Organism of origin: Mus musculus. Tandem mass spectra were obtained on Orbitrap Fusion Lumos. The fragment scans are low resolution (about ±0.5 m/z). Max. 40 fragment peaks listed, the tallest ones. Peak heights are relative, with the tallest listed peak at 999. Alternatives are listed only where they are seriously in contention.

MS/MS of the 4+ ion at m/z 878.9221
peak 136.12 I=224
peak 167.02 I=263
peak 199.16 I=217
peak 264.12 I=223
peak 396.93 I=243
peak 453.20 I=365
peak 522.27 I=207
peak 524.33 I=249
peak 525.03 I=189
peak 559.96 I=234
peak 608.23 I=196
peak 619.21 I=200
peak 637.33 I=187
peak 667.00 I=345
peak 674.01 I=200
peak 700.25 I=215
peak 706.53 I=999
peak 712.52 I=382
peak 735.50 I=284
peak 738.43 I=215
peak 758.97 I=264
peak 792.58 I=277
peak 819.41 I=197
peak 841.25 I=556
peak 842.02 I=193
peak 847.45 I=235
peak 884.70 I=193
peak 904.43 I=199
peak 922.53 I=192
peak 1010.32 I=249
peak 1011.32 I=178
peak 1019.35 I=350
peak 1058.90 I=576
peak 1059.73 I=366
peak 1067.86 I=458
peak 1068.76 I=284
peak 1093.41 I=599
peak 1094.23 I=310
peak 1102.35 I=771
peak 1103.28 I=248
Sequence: no confident match
Observed mass: 3511.659 Da